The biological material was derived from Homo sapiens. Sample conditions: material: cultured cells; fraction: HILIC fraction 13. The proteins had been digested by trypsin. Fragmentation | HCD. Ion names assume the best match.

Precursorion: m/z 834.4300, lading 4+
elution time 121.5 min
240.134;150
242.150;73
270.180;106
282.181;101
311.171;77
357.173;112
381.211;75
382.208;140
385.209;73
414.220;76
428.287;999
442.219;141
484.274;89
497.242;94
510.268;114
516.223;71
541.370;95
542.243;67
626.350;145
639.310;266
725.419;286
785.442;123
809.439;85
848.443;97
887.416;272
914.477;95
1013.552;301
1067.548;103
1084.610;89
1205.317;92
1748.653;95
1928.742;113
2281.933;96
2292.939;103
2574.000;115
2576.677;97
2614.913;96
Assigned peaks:
428.287  y4
1013.552  y9
725.419  b7
240.134  int(PAA)
626.350  b6
382.208  int(PAAAA)
785.442  y7
357.173  b3
270.180  int(VGL)
1067.548  b11
282.181  int(PIA)
541.370  y5
914.477  y8
311.171  int(PAAA)
242.150  b2
385.209  int(DVGL)
Suggested sequence: IQDVGLVPMGGVMSGAVPAAAAQ(deam)EAVEEDIPIAK
Confidence in the match: 0.55
Close rivals: IQDVGLVPMGGVMSGAVPAAAAQEAVEEDIPIAK with an M+1 precursor (0.35)
Protein match: Large ribosomal subunit protein bL12m (MRPL12, P52815); Observed mass: 3333.691 Da